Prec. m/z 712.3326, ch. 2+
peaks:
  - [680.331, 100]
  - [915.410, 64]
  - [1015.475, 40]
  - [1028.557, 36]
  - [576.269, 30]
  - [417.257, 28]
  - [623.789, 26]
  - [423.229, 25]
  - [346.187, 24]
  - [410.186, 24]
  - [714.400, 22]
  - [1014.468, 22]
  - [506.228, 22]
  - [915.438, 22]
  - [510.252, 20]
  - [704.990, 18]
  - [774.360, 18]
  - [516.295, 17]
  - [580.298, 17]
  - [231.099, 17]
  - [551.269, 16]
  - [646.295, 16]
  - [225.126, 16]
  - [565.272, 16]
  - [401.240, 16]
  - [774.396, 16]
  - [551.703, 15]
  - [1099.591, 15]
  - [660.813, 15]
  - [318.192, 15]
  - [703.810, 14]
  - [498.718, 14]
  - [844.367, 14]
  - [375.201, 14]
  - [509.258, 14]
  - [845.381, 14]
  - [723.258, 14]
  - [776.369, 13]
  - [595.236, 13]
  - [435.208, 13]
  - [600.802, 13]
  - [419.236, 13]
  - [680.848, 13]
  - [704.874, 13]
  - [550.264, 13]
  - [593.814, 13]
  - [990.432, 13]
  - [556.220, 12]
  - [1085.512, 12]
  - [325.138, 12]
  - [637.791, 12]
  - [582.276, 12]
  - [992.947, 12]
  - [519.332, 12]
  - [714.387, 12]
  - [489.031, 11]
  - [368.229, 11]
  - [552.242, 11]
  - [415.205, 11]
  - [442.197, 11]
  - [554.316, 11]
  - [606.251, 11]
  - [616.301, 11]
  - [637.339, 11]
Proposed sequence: [Formyl]-LMHVAYEEFEK
Est. probability: 0.85
Elemental formula: C65H94N14O20S
Theoretical neutral mass: 1422.6490 Da
Mass error: +1.2 ppm
Taxon: Homo sapiens
Neutral mass: 1422.651 Da
Stretches of unproven order: L1-M2, Y6-E8, F9-K11
Labelled peaks: b3 at 410.186, y3 at 423.229, b4 at 509.258, y9(2+) at 576.269, b5 at 580.298, prec-17(2+) at 703.810, y6 at 844.367, y7 at 915.410, y8 at 1014.468

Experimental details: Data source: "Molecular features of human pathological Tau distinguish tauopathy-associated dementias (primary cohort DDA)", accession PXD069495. Sample species: Homo sapiens. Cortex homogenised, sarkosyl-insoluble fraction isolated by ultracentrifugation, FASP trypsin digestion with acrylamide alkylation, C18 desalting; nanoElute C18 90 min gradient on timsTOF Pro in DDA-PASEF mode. The sample: material: cerebral cortex; clinical group: chronic traumatic encephalopathy; extract: sarkosyl-insoluble fraction. The proteins had been digested by trypsin. Instrument used: timsTOF Pro.